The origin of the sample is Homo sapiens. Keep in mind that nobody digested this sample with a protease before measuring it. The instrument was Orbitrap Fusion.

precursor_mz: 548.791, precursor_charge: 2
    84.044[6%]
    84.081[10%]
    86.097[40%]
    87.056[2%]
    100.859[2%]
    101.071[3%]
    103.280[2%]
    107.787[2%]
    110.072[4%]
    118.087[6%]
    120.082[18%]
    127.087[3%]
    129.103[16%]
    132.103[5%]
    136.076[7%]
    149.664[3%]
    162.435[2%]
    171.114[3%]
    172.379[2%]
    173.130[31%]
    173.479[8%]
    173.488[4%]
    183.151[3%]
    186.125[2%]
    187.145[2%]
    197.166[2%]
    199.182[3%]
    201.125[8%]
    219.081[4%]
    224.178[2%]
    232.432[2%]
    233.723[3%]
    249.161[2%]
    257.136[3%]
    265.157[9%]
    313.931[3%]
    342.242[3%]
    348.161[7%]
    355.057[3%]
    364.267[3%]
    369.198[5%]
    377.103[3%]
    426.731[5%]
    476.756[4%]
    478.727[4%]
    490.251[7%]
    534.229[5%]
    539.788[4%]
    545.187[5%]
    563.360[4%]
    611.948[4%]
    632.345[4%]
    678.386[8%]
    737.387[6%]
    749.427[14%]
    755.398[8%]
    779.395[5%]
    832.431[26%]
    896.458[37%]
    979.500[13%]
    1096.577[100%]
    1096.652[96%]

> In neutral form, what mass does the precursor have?
The m/z less the proton mass (1.00728), all multiplied by 2, is 1095.567 Da.

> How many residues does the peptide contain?
Residue count: 10.

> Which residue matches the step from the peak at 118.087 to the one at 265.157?
Gap 147.070: phenylalanine (F), residue mass 147.068.

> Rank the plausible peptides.
SLM(ox)ADGKIFV
Est. probability: 99%

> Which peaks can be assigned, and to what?
| m/z | ion |
|---|---|
| 1096.577 | p |
| 86.097 | immonium L/I |
| 896.458 | y8 |
| 173.130 | a2 |
| 832.431 | b8 |
| 120.082 | immonium F |
| 749.427 | y7 |
| 979.500 | b9 |
| 84.081 | immonium K-NH3 |
| 265.157 | y2 |
| 201.125 | b2 |
| 678.386 | y6 |
| 348.161 | b3 |
| 490.251 | b9++ |
| 118.087 | y1 |
| 534.229 | b5 |
| 563.360 | y5 |
| 539.788 | p-H2O++ |

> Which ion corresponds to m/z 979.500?
m/z 979.500 is identified as b9, representing the first 9 residues (SLMADGKIF), charge 1+.

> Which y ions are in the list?
y1, y2, y5, y6, y7 and y8.

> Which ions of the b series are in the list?
b2, b3, b5, b8 and b9.

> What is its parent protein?
E3 ubiquitin-protein ligase ZFP91 (ZFP91, Q96JP5), residues 527 to 536.